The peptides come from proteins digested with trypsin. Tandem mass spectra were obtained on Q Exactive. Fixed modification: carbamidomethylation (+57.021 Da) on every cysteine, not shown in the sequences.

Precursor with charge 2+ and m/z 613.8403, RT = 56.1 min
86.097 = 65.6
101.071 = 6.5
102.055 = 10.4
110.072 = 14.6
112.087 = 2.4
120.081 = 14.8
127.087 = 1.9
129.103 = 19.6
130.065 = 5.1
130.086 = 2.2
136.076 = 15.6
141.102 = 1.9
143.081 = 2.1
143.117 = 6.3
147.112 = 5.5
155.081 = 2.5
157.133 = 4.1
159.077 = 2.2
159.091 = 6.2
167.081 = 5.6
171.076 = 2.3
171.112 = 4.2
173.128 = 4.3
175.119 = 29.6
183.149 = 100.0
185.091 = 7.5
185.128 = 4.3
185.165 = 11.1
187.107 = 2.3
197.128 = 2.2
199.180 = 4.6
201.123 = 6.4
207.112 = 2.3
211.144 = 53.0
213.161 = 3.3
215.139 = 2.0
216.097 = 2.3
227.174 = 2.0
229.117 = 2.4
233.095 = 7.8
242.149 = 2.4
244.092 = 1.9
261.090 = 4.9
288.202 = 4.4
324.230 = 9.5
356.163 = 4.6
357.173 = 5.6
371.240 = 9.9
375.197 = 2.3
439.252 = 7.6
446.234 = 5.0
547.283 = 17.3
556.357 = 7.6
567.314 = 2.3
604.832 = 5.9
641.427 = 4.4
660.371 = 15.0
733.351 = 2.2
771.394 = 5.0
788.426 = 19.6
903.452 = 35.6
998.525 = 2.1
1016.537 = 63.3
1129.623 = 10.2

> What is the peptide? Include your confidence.
#1 PILDQLTAAER (0.99)

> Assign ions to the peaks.
- a2, 183.149
- L/I immonium, 86.097
- y9, 1016.537
- b2, 211.144
- y8, 903.452
- y1, 175.119
- y7, 788.426
- y5, 547.283
- y6, 660.371
- E immonium, 102.055
- y10, 1129.623
- b3, 324.230
- b4, 439.252
- Q immonium, 101.071
- int. LD-CO, 201.123
- precursor-H2O^2+, 604.832
- y4, 446.234
- y7-NH3, 771.394
- int. IL-CO, 199.180
- R-NH3 immonium, 112.087
- int. LD, 229.117
- int. QL, 242.149
- int. DQ-CO, 216.097
- y3, 375.197
- b5, 567.314
- int. LT-H2O, 197.128
- int. AA, 143.081
- y9-H2O, 998.525
- int. LT, 215.139
- int. IL, 227.174
- int. DQ, 244.092

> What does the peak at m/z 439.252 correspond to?
The ion at m/z 439.252 is b4, corresponding to the first 4 residues (PILD), charge 1+.